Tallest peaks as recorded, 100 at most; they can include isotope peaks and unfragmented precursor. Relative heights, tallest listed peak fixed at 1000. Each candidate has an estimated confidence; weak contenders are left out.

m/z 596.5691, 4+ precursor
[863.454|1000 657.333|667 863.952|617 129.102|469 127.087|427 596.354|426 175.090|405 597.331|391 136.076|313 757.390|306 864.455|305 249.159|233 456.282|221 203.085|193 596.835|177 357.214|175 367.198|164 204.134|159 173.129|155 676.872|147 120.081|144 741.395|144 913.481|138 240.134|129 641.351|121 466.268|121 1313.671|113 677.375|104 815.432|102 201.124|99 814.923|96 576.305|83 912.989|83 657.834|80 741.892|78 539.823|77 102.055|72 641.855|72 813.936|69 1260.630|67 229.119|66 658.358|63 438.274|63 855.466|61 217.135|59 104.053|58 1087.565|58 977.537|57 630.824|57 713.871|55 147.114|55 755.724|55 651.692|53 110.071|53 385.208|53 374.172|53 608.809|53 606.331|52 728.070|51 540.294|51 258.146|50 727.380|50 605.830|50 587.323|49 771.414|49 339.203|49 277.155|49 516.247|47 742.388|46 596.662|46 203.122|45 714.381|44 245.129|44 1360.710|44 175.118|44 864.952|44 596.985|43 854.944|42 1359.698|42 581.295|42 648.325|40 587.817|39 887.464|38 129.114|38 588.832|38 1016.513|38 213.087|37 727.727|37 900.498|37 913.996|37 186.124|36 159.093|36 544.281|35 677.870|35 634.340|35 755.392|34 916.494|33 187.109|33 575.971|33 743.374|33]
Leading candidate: AMVEKVPFEAAVNRFIDVYGK (prob. 99%)
Mods: none
Formula: C110H171N27O30S
Monoisotopic mass: 2382.2406 Da
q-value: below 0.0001
Fragment ions: 147.114 (y1); 204.134 (y2); 367.198 (y3); 466.268 (y4); 581.295 (y5); 605.830 (y10^2); 641.351 (y11^2); 676.872 (y12^2); 741.395 (y13^2); 814.923 (y14^2); 863.454 (y15^2); 575.971 (y15^3); 912.989 (y16^2); 651.692 (y17^3); 727.727 (y19^3); 771.414 (y20^3); 203.085 (b2); 658.358 (b6); 727.380 (b19^3); 129.102 (y1-18); 186.124 (y2-18); 187.109 (y2-17); 854.944 (y15-17^2); 175.090 (a2); 339.203 (int. VEK-18); 357.214 (int. VEK); 374.172 (int. PFE); 456.282 (int. VEKV); 516.247 (int. PFEAA); 102.055 (imm(E)); 104.053 (imm(M)); 120.081 (imm(F)); 129.114 (imm(R)); 136.076 (imm(Y)); 606.331 (y10^2 iso1); 641.855 (y11^2 iso1); 677.375 (y12^2 iso1); 677.870 (y12^2 iso2); 741.892 (y13^2 iso1); 742.388 (y13^2 iso2); 815.432 (y14^2 iso1); 863.952 (y15^2 iso1); 864.455 (y15^2 iso2); 864.952 (y15^2 iso3)

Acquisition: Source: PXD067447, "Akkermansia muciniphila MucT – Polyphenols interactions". The sample analysed here came from Akkermansia muciniphila ATCC BAA-835. Sample conditions: strain: MucT (ATCC BAA-835); material: cells; medium: basal medium; treatment: vehicle control; time: 12 h. Proteolysis was carried out with trypsin. Instrument: Orbitrap Exploris 480, HCD.